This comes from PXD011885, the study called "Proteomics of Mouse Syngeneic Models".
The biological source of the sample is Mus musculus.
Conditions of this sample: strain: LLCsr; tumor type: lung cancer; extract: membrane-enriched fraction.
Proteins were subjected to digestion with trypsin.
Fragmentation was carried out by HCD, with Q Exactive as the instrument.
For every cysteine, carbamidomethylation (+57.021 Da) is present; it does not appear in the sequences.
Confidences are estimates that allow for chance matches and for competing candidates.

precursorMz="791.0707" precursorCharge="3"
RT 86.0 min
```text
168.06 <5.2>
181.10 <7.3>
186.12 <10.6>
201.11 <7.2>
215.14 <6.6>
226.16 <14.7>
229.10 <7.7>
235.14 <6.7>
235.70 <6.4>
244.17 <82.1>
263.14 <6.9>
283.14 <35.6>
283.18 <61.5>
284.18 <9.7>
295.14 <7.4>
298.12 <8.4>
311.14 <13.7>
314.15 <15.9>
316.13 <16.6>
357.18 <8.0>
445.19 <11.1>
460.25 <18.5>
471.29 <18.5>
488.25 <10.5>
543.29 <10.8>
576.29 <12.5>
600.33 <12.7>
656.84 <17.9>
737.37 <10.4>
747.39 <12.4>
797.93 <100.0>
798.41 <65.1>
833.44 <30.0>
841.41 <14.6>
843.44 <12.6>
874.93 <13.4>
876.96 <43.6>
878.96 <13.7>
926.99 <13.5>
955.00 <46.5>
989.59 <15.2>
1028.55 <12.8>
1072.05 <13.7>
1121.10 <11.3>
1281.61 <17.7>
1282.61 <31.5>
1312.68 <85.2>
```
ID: MPSFGVSAPGKPSQEASLEVGAPK
Estimated confidence: highly likely, 90%
Lower-ranked matches: nothing close
Modifications: none | Molecular formula: C104H167N27O34S | Theoretical neutral mass: 2370.1889 Da | Error: +0.6 ppm | Species: Mus musculus
Peak annotations: 186.12 = GK internal; 201.11 = a(2); 226.16 = y(2)-H2O; 229.10 = b(2); 244.17 = y(2); 283.18 = PGK internal; 298.12 = b(3)-H2O; 316.13 = b(3); 357.18 = EVGA internal; 445.19 = b(4)-H2O; 471.29 = y(5); 488.25 = PSFGV internal; 600.33 = y(6); 656.84 = y(13)++; 747.39 = y(23)+++; 797.93 = y(16)++; 833.44 = y(17)++; 876.96 = y(18)++; 955.00 = y(20)++; 1028.55 = y(21)++; 1072.05 = y(22)++; 1312.68 = y(13)